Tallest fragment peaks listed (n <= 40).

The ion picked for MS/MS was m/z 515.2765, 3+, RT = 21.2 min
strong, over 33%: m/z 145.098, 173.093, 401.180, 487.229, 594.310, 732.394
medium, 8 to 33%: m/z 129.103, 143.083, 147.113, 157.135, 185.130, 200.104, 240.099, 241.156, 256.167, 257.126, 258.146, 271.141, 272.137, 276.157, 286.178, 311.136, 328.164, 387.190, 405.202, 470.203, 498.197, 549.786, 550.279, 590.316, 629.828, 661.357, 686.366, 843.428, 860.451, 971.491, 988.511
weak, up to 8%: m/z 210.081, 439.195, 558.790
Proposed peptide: TALAAQQQAAGKEEK (secure, 99%)
Formula: C64H110N20O24 | Calculated monoisotopic mass: 1542.8002 Da | Share of listed intensity explained: 80% | Protein: Synapse-associated protein 1 (SYAP1, Q96A49) | Species: Homo sapiens | Precursor neutral mass: 1542.808 Da | Order not fixed by the main ion series: T1-A2, G11-K12
Identified fragments: y1+ 147.11, y2+ 276.16, y3+ 405.20, y5+ 590.32, y6+ 661.36, y7+ 732.39, y8+ 860.45, y9+ 988.51, y10++ 558.79, y11++ 594.31, y12++ 629.83, y13++ 686.37, b2+ 173.09, b3+ 286.18, y1-H2O+ 129.10, y2-H2O+ 258.15, y3-H2O+ 387.19, y8-NH3+ 843.43, y9-NH3+ 971.49, y10-H2O++ 549.79, y10-NH3++ 550.28, a2+ 145.10, AA internal 143.08, AL-CO internal 157.14, AL internal 185.13, AQ internal 200.10, ALA internal 256.17, QQ internal 257.13, AAQ internal 271.14, AQQ internal 328.16

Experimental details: In terms of species, the sample is from Homo sapiens. Which fragmentation method? HCD.